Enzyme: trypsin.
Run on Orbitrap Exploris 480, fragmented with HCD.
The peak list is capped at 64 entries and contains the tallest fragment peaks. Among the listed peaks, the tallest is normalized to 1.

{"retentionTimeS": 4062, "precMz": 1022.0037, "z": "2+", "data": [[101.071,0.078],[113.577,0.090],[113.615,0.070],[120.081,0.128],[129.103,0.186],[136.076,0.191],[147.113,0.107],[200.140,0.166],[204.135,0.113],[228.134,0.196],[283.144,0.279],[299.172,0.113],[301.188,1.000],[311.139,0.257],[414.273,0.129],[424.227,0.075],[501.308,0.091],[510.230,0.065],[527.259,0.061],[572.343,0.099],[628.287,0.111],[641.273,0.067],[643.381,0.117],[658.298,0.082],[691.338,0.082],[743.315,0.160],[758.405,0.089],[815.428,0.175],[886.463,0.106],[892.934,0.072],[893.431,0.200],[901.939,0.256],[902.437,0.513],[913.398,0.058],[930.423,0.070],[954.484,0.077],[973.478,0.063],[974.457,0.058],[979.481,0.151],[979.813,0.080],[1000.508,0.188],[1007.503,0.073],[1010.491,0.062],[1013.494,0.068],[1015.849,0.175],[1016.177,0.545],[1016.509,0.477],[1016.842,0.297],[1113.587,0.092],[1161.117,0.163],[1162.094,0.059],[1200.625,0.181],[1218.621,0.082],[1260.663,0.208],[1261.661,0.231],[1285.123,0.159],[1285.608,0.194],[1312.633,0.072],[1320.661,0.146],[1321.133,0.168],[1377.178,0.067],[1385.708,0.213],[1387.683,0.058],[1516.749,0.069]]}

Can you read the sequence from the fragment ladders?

The 2+ precursor ion, m/z 1022.0037, has neutral mass 2041.993 Da.

Beginning at water plus a proton (19.018), read the y ions from the C-terminus:
y1 147.113: +128.095 = K
y2 204.135: +57.022 = G
y3 301.188: +97.053 = P
y4 414.273: +113.085 = L/I
y5 501.308: +87.035 = S
y6 572.343: +71.035 = A
y7 643.381: +71.038 = A
y8 758.405: +115.024 = possibly D
y9 815.428: +57.023 = G
y10 886.463: +71.035 = A
y11 1000.508: +114.045 = N
y12 1113.587: +113.079 = L/I
y13 1200.625: +87.038 = S
y15 1385.708: +185.083 = possibly A + N, or G + Q
y16 1516.749: +131.041 = M
Difference between MH+ and the last y ion: 526.25 = residues left unassigned

b ladder (N-terminus first), start = proton (1.007):
b2 228.134: +227.127 = possibly A + R, or L/I + N, or Q + V
b3 299.172: +71.038 = A
b5 527.259: +228.087 = possibly M + P, or N + N
b6 658.298: +131.039 = M
b? 930.423: +272.125 = residues left unassigned
b? 1285.608: +355.185 = residues left unassigned

Putting the steps together: {227.127}A{228.087}M{185.083}SLNAG{115.024}AASLPGK. This is not a full sequence. Mass does not tell L from I, so L stands for either.

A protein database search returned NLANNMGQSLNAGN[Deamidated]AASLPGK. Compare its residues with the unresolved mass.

The gap of 227.127 is NL, calculated 227.127.
The gap of 228.087 is NN, calculated 228.086.
The gap of 185.083 is GQ, calculated 185.080.
The gap of 115.024 is N[Deamidated], calculated 115.027.
The whole peptide comes to 2041.985 Da, against 2041.993 measured.

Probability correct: 99%
Identified fragments:
  147.113 y1
  204.135 y2
  301.188 y3
  414.273 y4
  501.308 y5
  572.343 y6
  643.381 y7
  758.405 y8
  815.428 y9
  886.463 y10
  1000.508 y11
  1113.587 y12
  1200.625 y13
  1385.708 y15
  1516.749 y16
  228.134 b2
  299.172 b3
  527.259 b5
  658.298 b6
  930.423 b9
  1285.608 b13
  129.103 y1-H2O
  510.230 b5-NH3
  641.273 b6-NH3
  200.140 a2
  1013.494 p-NH3++
  101.071 immonium Q